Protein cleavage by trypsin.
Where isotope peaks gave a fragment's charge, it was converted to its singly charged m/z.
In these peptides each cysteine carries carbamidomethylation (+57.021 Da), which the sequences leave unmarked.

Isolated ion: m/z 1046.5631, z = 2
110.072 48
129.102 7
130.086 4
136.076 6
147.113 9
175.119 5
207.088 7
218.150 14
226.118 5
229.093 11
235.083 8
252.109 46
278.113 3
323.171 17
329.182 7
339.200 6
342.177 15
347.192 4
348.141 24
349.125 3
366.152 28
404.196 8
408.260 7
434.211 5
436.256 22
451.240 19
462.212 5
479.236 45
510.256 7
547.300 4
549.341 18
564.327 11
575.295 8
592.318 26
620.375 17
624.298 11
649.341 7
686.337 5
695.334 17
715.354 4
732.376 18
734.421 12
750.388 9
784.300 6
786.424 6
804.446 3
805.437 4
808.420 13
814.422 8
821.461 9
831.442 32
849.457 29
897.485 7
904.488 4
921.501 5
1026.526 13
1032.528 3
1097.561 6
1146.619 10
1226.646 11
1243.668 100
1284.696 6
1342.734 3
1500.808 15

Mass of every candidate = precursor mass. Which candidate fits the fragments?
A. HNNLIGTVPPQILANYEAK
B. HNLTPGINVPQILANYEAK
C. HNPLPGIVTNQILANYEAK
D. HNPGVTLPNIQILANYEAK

Option: A; peptide: HNNLIGTVPPQILANYEAK.

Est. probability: 99%
Fragment annotation: 1243.668 (y11), 110.072 (imm(H)), 252.109 (b2), 479.236 (b4), 831.442 (b8-18), 849.457 (b8), 366.152 (b3), 592.318 (b5), 348.141 (b3-18), 436.256 (internal PPQI), 451.240 (a4), 549.341 (internal PPQIL), 732.376 (b7-18), 695.334 (y6), 620.375 (internal PPQILA), 323.171 (internal PPQ), 1500.808 (y14), 342.177 (internal NNL), 218.150 (y2), 808.420 (y7), 1226.646 (y11-17), 229.093 (internal NN), 624.298 (y5), 564.327 (a5), 1146.619 (y10), 821.461 (a8), 750.388 (b7), 147.113 (y1), 235.083 (b2-17), 575.295 (b5-17), 129.102 (y1-18), 510.256 (y4), 329.182 (y3-18), 649.341 (b6), 1284.696 (b12), 136.076 (imm(Y)), 339.200 (internal PQI), 462.212 (b4-17), 921.501 (y8), 226.118 (internal PQ), 130.086 (y1-17), 347.192 (y3), 278.113 (internal NY), 1032.528 (y9-17), 349.125 (b3-17), 1342.734 (y12)